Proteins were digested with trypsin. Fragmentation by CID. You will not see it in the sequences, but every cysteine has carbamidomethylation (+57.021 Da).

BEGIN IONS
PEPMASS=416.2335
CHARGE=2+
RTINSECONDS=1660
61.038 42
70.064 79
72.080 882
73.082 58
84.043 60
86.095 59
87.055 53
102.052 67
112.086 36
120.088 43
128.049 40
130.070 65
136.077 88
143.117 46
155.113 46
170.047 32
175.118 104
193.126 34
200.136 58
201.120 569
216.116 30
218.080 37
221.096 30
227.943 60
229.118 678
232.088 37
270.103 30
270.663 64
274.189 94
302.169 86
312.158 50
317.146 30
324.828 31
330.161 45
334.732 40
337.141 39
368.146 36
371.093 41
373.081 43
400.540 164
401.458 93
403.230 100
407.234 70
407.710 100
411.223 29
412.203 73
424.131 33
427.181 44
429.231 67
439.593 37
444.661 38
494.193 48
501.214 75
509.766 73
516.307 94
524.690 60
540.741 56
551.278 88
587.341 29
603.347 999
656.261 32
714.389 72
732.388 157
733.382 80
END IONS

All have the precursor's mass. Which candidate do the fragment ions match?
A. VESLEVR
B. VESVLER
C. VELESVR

A

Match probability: 99%
Assigned peaks: [(175.12, "y1"), (274.19, "y2"), (403.23, "y3"), (516.31, "y4"), (603.35, "y5"), (732.39, "y6"), (229.12, "b2"), (429.23, "b4"), (714.39, "y6-H2O"), (411.22, "b4-H2O"), (201.12, "a2"), (407.23, "precursor-H2O++"), (72.08, "imm. V"), (84.04, "imm. E-H2O"), (86.10, "imm. L/I"), (112.09, "imm. R-NH3")]